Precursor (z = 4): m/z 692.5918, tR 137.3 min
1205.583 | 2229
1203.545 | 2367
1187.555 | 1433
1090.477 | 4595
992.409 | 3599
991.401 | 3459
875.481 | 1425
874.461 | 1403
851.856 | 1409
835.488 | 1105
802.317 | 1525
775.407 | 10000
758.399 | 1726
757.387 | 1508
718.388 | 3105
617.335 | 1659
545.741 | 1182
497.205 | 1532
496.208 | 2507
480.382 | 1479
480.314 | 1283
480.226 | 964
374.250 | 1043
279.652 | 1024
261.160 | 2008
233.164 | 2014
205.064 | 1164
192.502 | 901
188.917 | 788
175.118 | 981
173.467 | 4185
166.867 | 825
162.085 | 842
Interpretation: AC[Carboxymethyl]EKDSLADVIFLVDESVGTSQNLR, 0.90
Precursor error: -0.0 ppm
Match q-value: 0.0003
Fragment ions:
ion	m/z
y1	175.118
a2	205.064
internal IF-CO	233.164
internal IF	261.160
b9^2+	496.208
b10^2+	545.741
y5	617.335
y6	718.388
y7-H2O	757.387
y7	775.407
y8	874.461
b9	991.401
b9 13C	992.409
b10	1090.477
y11-H2O	1187.555
b11	1203.545
y11	1205.583

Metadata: Sample from Sus scrofa. Digestion enzyme: trypsin. Analysis was carried out on Orbitrap Fusion.